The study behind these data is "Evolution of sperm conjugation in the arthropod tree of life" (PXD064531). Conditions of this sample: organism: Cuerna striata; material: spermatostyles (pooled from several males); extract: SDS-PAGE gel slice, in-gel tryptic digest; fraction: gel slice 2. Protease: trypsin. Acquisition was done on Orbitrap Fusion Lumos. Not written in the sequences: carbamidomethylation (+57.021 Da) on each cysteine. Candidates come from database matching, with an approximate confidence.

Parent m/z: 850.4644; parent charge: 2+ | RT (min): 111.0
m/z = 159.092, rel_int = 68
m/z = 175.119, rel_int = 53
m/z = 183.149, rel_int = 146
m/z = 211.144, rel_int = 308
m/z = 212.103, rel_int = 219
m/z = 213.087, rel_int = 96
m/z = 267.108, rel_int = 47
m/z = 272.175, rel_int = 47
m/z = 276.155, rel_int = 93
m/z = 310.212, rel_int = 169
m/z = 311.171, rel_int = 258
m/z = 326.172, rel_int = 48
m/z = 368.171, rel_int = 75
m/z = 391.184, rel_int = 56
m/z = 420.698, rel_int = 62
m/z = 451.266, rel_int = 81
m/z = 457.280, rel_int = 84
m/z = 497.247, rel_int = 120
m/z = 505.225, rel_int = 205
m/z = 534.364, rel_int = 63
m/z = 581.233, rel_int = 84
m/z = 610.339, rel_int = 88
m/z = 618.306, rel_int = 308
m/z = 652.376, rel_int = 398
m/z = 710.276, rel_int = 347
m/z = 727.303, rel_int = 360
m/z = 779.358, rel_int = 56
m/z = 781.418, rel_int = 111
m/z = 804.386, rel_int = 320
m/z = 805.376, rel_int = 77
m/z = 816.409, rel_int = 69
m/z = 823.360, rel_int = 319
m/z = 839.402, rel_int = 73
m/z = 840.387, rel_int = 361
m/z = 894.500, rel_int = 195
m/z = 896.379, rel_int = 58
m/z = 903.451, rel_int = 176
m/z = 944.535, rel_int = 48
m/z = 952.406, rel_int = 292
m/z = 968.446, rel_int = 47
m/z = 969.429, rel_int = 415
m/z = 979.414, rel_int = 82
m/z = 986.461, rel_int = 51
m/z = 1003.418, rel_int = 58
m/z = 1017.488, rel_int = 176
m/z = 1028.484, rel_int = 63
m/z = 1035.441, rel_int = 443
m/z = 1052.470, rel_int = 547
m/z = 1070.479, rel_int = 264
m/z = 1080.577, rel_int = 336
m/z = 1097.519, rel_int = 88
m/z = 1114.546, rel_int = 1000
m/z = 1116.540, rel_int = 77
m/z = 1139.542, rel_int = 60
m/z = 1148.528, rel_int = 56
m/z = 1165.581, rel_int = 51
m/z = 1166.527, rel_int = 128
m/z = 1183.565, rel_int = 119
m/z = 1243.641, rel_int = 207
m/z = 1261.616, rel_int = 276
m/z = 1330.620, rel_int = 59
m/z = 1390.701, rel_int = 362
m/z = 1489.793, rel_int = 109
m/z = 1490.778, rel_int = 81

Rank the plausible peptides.
1. PLVFYWLEPSPPVR	very high, 99%

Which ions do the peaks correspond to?
175.119,y1
652.376,y6
781.418,y7
894.500,y8
1080.577,y9
1243.641,y10
1390.701,y11
1489.793,y12
211.144,b2
310.212,b3
457.280,b4
451.266,y4-NH3
183.149,a2
159.092,immonium W